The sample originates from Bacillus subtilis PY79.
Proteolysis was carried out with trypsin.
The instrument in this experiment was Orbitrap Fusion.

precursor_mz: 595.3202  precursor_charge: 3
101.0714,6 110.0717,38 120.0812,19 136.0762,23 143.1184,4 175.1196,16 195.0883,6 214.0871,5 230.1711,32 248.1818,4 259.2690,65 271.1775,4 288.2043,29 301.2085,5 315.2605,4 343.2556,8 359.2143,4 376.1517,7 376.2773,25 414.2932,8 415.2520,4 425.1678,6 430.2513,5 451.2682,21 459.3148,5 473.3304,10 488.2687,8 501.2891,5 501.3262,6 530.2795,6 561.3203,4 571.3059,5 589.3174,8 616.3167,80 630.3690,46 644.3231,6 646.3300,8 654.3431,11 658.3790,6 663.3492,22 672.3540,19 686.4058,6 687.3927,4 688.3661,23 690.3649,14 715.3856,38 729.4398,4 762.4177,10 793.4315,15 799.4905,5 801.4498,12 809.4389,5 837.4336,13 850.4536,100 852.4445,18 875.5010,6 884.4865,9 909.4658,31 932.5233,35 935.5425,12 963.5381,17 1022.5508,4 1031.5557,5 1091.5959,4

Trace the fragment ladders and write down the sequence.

In neutral form, the 3+ precursor at m/z 595.3202 has a mass of 1782.939 Da.

y ions: C-terminus first, starting mass water plus a proton (19.018):
y1 175.1196: +156.1018 = R
y2 288.2043: +113.0847 = L/I
y3 451.2682: +163.0639 = Y
y5 663.3492: +212.0810 = a mass that would fit D + P
y6 762.4177: +99.0685 = V
y7 875.5010: +113.0833 = L/I
y8 932.5233: +57.0223 = G
Mass difference, last y ion to MH+: 851.42 = an open gap

Beginning at a proton (1.007), read the b ions from the N-terminus:
b1 359.2143: +358.2070 = E with the terminal +229.16
b2 430.2513: +71.0370 = A
b3 501.2891: +71.0378 = A
b4 616.3167: +115.0276 = D
b5 715.3856: +99.0689 = V
b6 852.4445: +137.0589 = H
b7 909.4658: +57.0213 = G
b8 1022.5508: +113.0850 = L/I

What the steps support is (+229.16)-EAADVHGLV[212.0810 Da]YLR; they leave the rest open. Mass does not tell L from I, so L stands for either.

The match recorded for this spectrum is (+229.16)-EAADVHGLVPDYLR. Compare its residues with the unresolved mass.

212.0810 Da is PD, whose residues add up to 212.080.
The whole peptide comes to 1782.947 Da, against 1782.939 measured.

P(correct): 99%
Fragment assignments: 110.07 is immonium H, 136.08 is immonium Y, 175.12 is y1, 195.09 is internal HG, 230.17 is whole tag, 271.18 is y2-NH3, 288.20 is y2, 359.21 is b1, 376.15 is internal PDY, 430.25 is b2, 451.27 is y3, 501.29 is b3, 589.32 is precursor-H2O^3+, 616.32 is b4, 663.35 is y5, 687.39 is a5, 715.39 is b5, 762.42 is y6, 852.44 is b6, 875.50 is y7, 909.47 is b7, 932.52 is y8, 1022.55 is b8